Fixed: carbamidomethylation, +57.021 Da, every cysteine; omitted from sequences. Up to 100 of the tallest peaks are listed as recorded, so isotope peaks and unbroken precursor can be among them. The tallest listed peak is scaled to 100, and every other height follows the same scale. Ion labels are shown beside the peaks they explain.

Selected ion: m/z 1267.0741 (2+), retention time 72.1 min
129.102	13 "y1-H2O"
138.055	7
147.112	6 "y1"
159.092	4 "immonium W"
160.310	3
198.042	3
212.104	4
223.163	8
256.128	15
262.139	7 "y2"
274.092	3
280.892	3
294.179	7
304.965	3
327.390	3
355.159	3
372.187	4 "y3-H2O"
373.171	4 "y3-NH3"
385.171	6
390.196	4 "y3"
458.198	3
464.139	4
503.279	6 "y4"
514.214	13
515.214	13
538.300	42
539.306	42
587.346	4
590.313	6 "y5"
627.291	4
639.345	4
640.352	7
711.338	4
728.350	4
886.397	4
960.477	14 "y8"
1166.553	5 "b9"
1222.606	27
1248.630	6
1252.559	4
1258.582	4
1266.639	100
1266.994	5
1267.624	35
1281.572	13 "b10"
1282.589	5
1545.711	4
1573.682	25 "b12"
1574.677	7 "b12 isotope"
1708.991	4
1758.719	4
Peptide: FREFLETQDDYEPSWSLQDK
Est. probability: 0.90
Mods: none; Calculated monoisotopic mass: 2532.1445 Da; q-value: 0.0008; Organism: Mus musculus; Measured neutral mass: 2532.134 Da

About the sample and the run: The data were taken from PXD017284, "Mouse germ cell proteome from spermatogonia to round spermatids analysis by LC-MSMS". The sample analysed here came from Mus musculus. Sample conditions: material: male germ cells; fraction: fraction 2. The proteins underwent trypsin digestion. MS instrument: Q Exactive HF | fragmentation: HCD.